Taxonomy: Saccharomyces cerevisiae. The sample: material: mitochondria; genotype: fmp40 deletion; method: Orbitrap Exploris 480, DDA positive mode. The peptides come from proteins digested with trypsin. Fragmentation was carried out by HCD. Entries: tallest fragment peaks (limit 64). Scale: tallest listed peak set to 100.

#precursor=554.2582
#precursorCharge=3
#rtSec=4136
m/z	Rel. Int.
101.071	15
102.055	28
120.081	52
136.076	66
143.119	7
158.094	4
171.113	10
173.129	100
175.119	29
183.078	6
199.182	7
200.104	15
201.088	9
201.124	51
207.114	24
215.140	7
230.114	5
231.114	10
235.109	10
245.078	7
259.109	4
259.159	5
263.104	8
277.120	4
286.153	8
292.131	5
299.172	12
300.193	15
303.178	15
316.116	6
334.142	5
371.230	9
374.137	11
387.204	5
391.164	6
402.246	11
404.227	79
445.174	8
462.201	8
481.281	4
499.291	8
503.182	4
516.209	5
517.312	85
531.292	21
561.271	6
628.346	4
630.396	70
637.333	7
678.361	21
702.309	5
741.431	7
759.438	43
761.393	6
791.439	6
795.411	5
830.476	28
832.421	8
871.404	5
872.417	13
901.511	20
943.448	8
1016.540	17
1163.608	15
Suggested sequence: EFDEAYDLFEVQR (prob. 99%)
Formula: C75H105N17O26 | Error: +6.7 ppm | Intensity explained: 28% | Protein match: Cytochrome c oxidase subunit 6, mitochondrial (COX6, P00427) | Position in protein: 59-71
Assignments: 101.07 = imm. Q, 102.06 = a1+, 120.08 = imm. F, 136.08 = imm. Y, 158.09 = y1-NH3+, 175.12 = y1+, 259.11 = b2-H2O+, 277.12 = b2+, 286.15 = y2-NH3+, 303.18 = y2+, 316.12 = DEA internal, 374.14 = b3-H2O+, 402.25 = y3+, 503.18 = b4-H2O+, 531.29 = y4+, 678.36 = y5+, 791.44 = y6+